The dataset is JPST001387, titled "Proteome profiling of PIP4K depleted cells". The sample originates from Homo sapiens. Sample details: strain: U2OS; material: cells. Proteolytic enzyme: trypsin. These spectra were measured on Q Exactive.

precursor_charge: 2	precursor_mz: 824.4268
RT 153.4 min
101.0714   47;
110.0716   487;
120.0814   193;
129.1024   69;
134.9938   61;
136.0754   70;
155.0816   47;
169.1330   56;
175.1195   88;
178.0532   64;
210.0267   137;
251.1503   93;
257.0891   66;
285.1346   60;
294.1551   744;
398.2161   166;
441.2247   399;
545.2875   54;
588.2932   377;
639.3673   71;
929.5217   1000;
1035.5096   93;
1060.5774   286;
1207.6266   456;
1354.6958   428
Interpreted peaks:
mz,ion
110.0716,immonium H
120.0814,immonium F
129.1024,a1
155.0816,int. PG
175.1195,y1
285.1346,int. HF
294.1551,b2
441.2247,b3
588.2932,b4
929.5217,y9
1207.6266,y11
1354.6958,y12
Top candidate: (+43.01)-LHFFMPGFAPLTAR
Certainty: 40%